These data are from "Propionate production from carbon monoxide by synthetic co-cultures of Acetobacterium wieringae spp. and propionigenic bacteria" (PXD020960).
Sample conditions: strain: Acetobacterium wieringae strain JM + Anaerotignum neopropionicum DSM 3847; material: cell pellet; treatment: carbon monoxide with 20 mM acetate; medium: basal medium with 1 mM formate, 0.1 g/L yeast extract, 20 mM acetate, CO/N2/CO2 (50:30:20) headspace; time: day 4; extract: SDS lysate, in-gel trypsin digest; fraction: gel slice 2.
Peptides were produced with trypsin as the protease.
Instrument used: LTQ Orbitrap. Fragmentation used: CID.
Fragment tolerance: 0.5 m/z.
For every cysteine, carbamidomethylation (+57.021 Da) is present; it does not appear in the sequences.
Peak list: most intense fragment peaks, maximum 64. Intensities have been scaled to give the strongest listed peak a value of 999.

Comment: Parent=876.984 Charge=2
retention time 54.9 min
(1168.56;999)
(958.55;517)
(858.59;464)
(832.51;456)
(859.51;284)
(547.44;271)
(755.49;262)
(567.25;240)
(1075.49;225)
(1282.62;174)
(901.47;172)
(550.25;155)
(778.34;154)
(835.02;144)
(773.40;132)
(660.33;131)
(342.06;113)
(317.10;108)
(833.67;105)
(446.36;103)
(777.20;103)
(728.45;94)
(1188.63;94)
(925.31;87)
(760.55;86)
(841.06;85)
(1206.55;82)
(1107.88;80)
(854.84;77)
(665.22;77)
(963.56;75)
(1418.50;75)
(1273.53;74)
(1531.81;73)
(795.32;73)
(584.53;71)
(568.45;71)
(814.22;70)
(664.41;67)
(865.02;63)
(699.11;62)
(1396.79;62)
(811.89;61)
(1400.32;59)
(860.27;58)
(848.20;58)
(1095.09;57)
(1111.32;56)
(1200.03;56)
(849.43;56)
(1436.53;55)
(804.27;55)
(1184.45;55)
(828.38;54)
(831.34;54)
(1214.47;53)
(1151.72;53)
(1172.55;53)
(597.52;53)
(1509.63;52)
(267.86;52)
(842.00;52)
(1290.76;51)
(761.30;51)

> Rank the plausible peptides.
ENLNNPIGQLLTELGK
Conf.: very high

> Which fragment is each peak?
317.10 y3
446.36 y4
547.44 y5
567.25 b5-H2O
660.33 y6
664.41 b6-H2O
665.22 b6-NH3
699.11 y13++
755.49 y14++ or y7-H2O
773.40 y7
777.20 b7-H2O
778.34 b7-NH3
795.32 b7
901.47 y8
958.55 y9
963.56 b9-NH3
1075.49 b10-H2O
1151.72 y11-NH3
1168.56 y11
1188.63 b11-H2O
1206.55 b11
1282.62 y12
1290.76 b12-NH3
1396.79 y13
1436.53 b13
1509.63 y14
1531.81 b14-H2O

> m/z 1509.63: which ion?
For m/z 1509.63, the assignment is y14: the last 14 residues (LNNPIGQLLTELGK), charge 1+.

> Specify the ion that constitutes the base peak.
You are looking at y11 at m/z 1168.56, which corresponds to the last 11 residues (PIGQLLTELGK), charge 1+.

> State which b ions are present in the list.
b7, b11 and b13.

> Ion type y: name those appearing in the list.
y3, y4, y5, y6, y7, y8, y9, y11, y12, y13 and y14.